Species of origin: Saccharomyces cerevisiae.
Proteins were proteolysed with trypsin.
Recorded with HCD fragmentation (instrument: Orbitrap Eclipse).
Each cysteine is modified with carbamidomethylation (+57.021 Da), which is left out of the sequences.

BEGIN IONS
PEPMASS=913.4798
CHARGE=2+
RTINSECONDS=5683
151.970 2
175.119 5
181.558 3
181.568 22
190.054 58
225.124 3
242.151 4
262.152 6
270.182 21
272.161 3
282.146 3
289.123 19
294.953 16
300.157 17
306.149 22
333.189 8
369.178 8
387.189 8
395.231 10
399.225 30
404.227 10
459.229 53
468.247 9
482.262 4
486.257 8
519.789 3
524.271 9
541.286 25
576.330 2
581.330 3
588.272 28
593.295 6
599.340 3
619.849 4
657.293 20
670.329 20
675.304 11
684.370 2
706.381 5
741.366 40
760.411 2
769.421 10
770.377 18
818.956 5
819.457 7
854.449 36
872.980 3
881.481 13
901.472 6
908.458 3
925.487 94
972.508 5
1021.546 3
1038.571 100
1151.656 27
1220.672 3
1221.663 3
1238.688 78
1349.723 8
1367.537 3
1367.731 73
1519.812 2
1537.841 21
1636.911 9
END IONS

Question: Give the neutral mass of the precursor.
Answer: (m/z − 1.00728) × 2 = 1824.945 Da.

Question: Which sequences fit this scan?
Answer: (+42.01)-M(+15.99)VK(+42.01)ESIIALAEHAASR, secure, 99%

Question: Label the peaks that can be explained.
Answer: y1+ 175.119, b1+ 190.054, b2-CH4SO+ 225.124, y2+ 262.152, int(VK(+42.01)) 270.182, int(K(+42.01)E-CO) 272.161, int(K(+42.01)E-H2O) 282.146, b2+ 289.123, int(K(+42.01)E) 300.157, y3+ 333.189, int(K(+42.01)ES-H2O) 369.178, int(K(+42.01)ES) 387.189, b3-CH4SO+ 395.231, int(VK(+42.01)E) 399.225, y4+ 404.227, b3+ 459.229, int(VK(+42.01)ES) 486.257, y10++ 519.789, b4-CH4SO+ 524.271, y5+ 541.286, y11++ 576.330, b4+ 588.272, y12++ 619.849, b5-H2O+ 657.293, y6+ 670.329, b5+ 675.304, y13++ 684.370, y7+ 741.366, y14-H2O++ 760.411, y14++ 769.421, b6-H2O+ 770.377, y15++ 818.956, y15++ 13C 819.457, y8+ 854.449, precursor-CH4SO++ 881.481, b7+ 901.472, y9-NH3+ 908.458, y9+ 925.487, b8+ 972.508, y10-NH3+ 1021.546, y10+ 1038.571, y11+ 1151.656, y12-H2O+ 1220.672, y12-NH3+ 1221.663, y12+ 1238.688, y13-H2O+ 1349.723, y13+ 1367.731, y14+ 1537.841, y15+ 1636.911